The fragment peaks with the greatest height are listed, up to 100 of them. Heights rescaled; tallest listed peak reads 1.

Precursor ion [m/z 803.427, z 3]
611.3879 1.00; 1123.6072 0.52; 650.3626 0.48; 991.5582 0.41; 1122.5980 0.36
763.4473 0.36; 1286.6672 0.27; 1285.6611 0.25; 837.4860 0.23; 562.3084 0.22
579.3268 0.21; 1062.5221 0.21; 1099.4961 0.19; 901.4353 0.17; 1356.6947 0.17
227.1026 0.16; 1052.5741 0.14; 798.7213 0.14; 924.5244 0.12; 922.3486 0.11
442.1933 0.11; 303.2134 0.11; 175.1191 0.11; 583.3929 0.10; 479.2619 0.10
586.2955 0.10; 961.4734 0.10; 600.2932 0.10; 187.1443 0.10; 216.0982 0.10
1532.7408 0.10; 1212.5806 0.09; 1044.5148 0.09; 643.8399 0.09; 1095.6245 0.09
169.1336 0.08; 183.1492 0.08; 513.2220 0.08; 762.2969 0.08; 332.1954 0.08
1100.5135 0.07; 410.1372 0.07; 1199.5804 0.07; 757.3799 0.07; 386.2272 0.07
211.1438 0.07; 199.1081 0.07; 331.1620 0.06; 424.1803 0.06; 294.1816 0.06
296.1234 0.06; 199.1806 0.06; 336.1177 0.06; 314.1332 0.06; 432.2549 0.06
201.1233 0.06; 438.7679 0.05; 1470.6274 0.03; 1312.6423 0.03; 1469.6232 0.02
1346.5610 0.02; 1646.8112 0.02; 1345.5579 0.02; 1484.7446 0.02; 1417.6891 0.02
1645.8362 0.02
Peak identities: 303.21: y(2) +RK, 432.25: y(3) +E, 579.33: y(4) +F, 650.36: y(5) +A, 763.45: y(6) +L, 438.77: y(7)++ +L, 991.56: y(8) +D, 1122.60: y(9) +M, 1285.66: y(10) +Y, 1356.69: y(11) +A, 1484.74: y(12) +Q, 611.39: b(5), 837.49: b(7) +PE, 924.52: b(8) +S, 1052.57: b(9) +Q, 1123.61: b(10) +A, 562.31: b(10)++, 1286.67: b(11) +Y, 643.84: b(11)++, 1532.74: b(13) +MD, 1645.84: b(14) +L, 1044.51: b(18)-H2O++, 583.39: a(5), 199.11: PE-CO internal, 216.10: SQ internal, 227.10: PE internal, 296.12: PES-H2O internal, 314.13: PES internal, 332.20: LAF internal, 410.14: YMD internal, 442.19: PESQ internal
Likeliest peptide: IRELVPESQAYMDLLAFERK
Estimated probability: 0.99
Mods: none
Molecular formula: C108H174N28O32S
Calculated monoisotopic mass: 2407.2570 Da
Matched intensity: 68%
Bond coverage: 13 of 19
Order taken from the database: I1-V5, P6-E7, R19-K20

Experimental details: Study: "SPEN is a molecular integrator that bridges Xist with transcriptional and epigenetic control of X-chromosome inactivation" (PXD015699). In terms of species, the sample is from Mus musculus. Sample details: material: nuclear extract; extract: GFP-trap immunoprecipitate. Digestion: trypsin. For these measurements the instrument was Q Exactive HF-X and fragmentation was done by HCD.